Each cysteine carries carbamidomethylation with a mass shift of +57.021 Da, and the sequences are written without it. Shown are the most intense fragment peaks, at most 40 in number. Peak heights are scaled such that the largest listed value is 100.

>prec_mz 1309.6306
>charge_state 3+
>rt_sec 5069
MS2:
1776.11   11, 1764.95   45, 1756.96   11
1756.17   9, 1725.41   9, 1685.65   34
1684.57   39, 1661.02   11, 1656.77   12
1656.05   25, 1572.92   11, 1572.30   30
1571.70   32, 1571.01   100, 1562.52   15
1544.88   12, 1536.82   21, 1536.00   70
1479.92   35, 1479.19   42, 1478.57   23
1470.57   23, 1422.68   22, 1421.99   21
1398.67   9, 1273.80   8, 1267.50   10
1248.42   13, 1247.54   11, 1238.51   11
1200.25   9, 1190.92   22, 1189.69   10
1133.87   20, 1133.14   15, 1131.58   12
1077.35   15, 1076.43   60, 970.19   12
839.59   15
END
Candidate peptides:
1. LTLACGGIALN[+0.9840]SFDDLNPDCLGHAGLVYEYTLGEEK (confidence 0.30)
2. LTLACGGIALNSFDDLN[+0.9840]PDCLGHAGLVYEYTLGEEK (confidence 0.25)
3. none of these (confidence 0.45)
Identified fragments for the first candidate: 839.59 y7, 970.19 y17^2+, 1076.43 y19^2+, 1131.58 y9, 1133.14 y20^2+, 1189.69 y21^2+, 1247.54 y22^2+, 1398.67 b27^2+, 1421.99 y25^2+, 1479.19 y26^2+, 1536.00 y27^2+, 1544.88 b29^2+, 1571.01 y28^2+, 1656.77 y30^2+, 1684.57 y31^2+, 1764.95 y32^2+

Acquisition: The sample material stems from Mus musculus. Recorded for this sample: run type: fraction series; material: brain; extract: whole proteome, in-gel tryptic digest; fraction: 7. Digestion was done with trypsin. Instrument used: LTQ Orbitrap. Fragmentation used: CID. Fragment m/z values are accurate only to about 0.5.